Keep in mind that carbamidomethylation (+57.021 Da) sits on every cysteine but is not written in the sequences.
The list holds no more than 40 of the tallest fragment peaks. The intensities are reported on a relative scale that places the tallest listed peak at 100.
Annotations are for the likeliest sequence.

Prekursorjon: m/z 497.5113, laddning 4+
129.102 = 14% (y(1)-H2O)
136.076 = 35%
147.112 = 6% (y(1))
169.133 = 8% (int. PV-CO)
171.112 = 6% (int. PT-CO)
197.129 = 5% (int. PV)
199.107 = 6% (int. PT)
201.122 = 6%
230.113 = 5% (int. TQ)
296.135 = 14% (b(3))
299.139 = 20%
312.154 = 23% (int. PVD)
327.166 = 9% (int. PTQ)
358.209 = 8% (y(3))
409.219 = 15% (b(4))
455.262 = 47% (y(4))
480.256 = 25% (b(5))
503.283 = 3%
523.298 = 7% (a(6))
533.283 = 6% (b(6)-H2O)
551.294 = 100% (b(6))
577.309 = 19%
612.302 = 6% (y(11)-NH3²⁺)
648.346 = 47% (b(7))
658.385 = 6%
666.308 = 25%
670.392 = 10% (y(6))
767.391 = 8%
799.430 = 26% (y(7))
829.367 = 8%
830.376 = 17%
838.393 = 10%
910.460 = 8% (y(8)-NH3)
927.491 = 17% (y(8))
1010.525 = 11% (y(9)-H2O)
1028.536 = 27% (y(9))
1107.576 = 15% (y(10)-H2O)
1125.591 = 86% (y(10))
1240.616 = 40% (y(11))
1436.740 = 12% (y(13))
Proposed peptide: SAHLAAPVDPTQESKPPNK
Reliability: 0.99
Mods: none
Formula: C86H139N25O29
Precursor mass error: -0.5 ppm
Matched intensity: 79%
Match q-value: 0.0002
Source protein: SH2 domain-containing protein 4A-like (LOC113497695, A0A7E5VXX2)
Order taken from the database: S1-H3, S14-K15, P17-N18

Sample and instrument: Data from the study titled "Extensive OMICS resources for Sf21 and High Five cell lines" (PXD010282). Species listed for the study: Spodoptera frugiperda and Trichoplusia ni. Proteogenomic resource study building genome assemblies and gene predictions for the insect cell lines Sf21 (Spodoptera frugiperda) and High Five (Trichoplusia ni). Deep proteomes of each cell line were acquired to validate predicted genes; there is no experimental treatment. Recorded for this sample: strain: High Five; material: cells; extract: tryptic peptides, high pH reversed-phase prefractionated; method: MaxQuant Andromeda peak list, HCD FTMS. The peptides result from digestion with trypsin. Charge deconvolution was applied to those fragments whose charge was readable.